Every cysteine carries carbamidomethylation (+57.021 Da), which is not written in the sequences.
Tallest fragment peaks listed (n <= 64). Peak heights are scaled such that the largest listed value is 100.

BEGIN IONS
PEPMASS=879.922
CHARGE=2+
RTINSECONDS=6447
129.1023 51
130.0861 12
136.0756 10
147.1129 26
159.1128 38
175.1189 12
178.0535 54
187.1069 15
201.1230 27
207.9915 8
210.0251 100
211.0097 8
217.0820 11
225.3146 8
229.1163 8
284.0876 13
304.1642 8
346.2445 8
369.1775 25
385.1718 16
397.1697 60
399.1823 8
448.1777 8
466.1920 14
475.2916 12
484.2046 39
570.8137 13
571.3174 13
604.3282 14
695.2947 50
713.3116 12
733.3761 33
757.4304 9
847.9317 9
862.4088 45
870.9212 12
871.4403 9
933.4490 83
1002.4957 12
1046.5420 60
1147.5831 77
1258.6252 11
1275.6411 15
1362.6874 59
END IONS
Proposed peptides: {"AN(-17.03)DLSQTLAEEEEKAK": 0.70}
Neutral mass: 1757.829 Da
Fragment annotation: 147.1129 -> y1 +K, 346.2445 -> y3 +KA, 475.2916 -> y4 +E, 604.3282 -> y5 +E, 733.3761 -> y6 +E, 862.4088 -> y7 +E, 933.4490 -> y8 +A, 1046.5420 -> y9 +L, 1147.5831 -> y10 +T, 1275.6411 -> y11 +Q, 1362.6874 -> y12 +S, 284.0876 -> b3 +AN(-17.03)D, 397.1697 -> b4 +L, 484.2046 -> b5 +S, 713.3116 -> b7 +QT, 129.1023 -> y1-H2O, 130.0861 -> y1-NH3, 201.1230 -> y2-NH3, 1258.6252 -> y11-NH3, 466.1920 -> b5-H2O, 695.2947 -> b7-H2O, 369.1775 -> a4, 870.9212 -> parent-H2O++, 229.1163 -> int(DL)

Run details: The analysed material came from Drosophila melanogaster. The digesting enzyme was trypsin. Instrument: Q Exactive.